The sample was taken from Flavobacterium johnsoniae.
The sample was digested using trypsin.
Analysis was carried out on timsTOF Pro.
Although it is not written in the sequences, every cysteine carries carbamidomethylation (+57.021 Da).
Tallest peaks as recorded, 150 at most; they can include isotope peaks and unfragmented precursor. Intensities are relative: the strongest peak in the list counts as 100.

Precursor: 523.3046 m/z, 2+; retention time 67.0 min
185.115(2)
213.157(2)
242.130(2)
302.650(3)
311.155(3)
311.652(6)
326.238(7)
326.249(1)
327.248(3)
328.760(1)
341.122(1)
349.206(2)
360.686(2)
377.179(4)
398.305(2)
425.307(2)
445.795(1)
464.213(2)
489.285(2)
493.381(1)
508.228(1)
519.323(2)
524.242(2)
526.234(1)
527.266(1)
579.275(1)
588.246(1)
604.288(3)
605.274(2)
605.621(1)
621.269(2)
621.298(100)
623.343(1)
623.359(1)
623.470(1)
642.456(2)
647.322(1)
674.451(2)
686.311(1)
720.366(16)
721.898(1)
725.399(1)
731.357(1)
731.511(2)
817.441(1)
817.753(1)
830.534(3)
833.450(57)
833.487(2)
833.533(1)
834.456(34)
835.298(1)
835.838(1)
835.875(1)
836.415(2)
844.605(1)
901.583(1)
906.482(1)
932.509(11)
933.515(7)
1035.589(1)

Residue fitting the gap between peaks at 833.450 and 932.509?
Difference 99.059, in line with valine (V) (residue mass 99.068).

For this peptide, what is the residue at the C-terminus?
R, that is, arginine.

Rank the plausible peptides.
{"IVLVPFSDR": 0.99}

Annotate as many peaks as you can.
b2+ 213.157, y5++ 311.155, b3+ 326.249, y6++ 360.686, y3+ 377.179, b4+ 425.307, y5+ 621.298, y6+ 720.366, y7+ 833.450, y7+ isotope 834.456, y8+ 932.509, y8+ isotope 933.515

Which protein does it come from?
Ribonuclease G (SAMN05444388_101402, A0A1M5GG77), residues 178 to 186; it is shared, with other genes numbering 1.